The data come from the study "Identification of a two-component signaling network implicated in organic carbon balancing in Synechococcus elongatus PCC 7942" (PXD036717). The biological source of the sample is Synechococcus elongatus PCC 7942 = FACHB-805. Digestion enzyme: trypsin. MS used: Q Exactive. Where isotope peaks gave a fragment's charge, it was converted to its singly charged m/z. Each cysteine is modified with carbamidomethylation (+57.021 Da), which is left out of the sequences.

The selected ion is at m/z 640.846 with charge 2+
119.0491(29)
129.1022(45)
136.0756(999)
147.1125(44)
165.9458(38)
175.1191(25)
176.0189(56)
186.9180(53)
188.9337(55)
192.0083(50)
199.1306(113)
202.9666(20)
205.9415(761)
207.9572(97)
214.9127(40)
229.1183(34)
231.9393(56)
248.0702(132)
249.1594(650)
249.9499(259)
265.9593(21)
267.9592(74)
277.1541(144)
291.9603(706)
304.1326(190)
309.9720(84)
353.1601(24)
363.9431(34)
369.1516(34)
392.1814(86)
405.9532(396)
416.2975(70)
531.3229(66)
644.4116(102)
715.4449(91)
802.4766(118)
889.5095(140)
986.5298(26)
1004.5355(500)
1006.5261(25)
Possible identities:
#1 YLDSSALDRLK (0.99)
Modifications: none; Molecular formula: C56H93N15O19; Share of listed intensity explained: 48%; Bond coverage: 8 of 10; Species: Synechococcus sp.
Labelled peaks: {"y1": 147.1125, "y3": 416.2975, "y4": 531.3229, "y5": 644.4116, "y6": 715.4449, "y7": 802.4766, "y8": 889.5095, "y9": 1004.5355, "b2": 277.1541, "b3": 392.1814, "y1-H2O": 129.1022, "y9-H2O": 986.5298, "a2": 249.1594, "int. LD": 229.1183, "imm Y": 136.0756}